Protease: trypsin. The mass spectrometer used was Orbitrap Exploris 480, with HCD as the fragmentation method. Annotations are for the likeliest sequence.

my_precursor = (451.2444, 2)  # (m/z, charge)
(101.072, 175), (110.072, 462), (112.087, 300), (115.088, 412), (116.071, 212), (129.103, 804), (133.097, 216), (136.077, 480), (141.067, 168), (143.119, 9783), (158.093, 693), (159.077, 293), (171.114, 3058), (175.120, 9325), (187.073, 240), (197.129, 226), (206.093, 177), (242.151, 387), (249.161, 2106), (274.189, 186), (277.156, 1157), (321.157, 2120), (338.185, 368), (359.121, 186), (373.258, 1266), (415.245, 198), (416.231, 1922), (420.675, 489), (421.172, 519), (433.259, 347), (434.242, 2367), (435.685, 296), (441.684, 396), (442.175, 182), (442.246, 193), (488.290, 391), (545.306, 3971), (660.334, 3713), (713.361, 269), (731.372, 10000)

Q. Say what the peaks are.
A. 175.120 y1 +R; 274.189 y2 +V; 373.258 y3 +V; 488.290 y4 +D; 545.306 y5 +G; 660.334 y6 +D; 731.372 y7 +A; 171.114 b2 +GI; 242.151 b3 +A; 158.093 y1-NH3; 713.361 y7-H2O; 143.119 a2; 159.077 int. AD-CO; 187.073 int. AD; 359.121 int. ADGD; 112.087 imm R-NH3

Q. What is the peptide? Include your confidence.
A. GIADGDVVR 0.99